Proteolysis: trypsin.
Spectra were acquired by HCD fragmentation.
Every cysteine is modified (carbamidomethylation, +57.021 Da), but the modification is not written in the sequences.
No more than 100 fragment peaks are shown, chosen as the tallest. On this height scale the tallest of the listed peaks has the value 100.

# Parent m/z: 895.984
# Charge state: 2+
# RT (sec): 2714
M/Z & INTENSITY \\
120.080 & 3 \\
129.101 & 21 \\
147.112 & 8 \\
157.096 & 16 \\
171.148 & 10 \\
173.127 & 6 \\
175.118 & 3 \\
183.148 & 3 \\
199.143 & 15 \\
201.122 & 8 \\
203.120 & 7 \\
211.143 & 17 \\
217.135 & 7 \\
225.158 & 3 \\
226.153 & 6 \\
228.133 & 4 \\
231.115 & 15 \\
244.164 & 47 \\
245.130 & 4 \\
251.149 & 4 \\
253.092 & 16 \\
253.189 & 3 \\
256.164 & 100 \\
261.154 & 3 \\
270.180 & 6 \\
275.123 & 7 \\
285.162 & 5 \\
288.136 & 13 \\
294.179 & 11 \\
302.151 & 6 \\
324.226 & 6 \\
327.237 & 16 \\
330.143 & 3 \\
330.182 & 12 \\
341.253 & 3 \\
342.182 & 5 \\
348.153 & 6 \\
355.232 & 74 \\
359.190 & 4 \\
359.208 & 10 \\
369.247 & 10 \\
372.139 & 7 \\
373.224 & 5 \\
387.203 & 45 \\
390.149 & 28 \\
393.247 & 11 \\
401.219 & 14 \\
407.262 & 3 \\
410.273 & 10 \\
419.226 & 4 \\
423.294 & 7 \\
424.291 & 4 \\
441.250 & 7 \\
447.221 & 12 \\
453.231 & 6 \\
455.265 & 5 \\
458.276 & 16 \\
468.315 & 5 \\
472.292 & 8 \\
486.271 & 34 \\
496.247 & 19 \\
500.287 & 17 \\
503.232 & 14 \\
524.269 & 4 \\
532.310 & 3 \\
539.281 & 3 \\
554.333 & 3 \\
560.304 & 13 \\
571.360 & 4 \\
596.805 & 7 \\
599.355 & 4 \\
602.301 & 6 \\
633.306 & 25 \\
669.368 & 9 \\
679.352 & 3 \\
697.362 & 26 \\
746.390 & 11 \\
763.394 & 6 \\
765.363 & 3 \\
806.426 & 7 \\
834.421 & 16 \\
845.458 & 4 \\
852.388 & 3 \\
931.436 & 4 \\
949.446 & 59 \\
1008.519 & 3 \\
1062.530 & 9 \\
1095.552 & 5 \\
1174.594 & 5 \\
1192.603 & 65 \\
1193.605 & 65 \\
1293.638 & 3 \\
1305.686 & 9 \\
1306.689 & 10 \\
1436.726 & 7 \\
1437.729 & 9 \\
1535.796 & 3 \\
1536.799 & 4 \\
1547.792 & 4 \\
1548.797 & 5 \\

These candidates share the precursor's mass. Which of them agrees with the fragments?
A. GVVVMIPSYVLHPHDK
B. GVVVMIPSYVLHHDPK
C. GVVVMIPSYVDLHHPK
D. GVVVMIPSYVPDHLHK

Option B. The b and y ions that match come to 17 for A, 20 for B, 17 for C and 15 for D.

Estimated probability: 99%
Explained peaks: 129.10 (a2); 147.11 (y1); 157.10 (b2); 226.15 (y2-H2O); 244.16 (y2); 256.16 (b3); 327.24 (a4); 330.14 (internal PSY-H2O); 330.18 (internal VVM); 342.18 (internal MIP); 348.15 (internal PSY); 355.23 (b4); 359.19 (y3); 390.15 (internal HHD); 441.25 (internal VMIP); 447.22 (internal PSYV); 458.28 (a5); 486.27 (b5); 496.25 (y4); 503.23 (internal LHHD); 560.30 (internal PSYVL); 571.36 (a6); 596.81 (y10++); 599.36 (b6); 633.31 (y5); 697.36 (internal PSYVLH); 746.39 (y6); 845.46 (y7); 1008.52 (y8); 1095.55 (y9); 1174.59 (y10-H2O); 1192.60 (y10); 1193.61 (y10 isotope); 1305.69 (y11); 1306.69 (y11 isotope); 1436.73 (y12); 1437.73 (y12 isotope); 1535.80 (y13); 1536.80 (y13 isotope); 1547.79 (b14); 1548.80 (b14 isotope)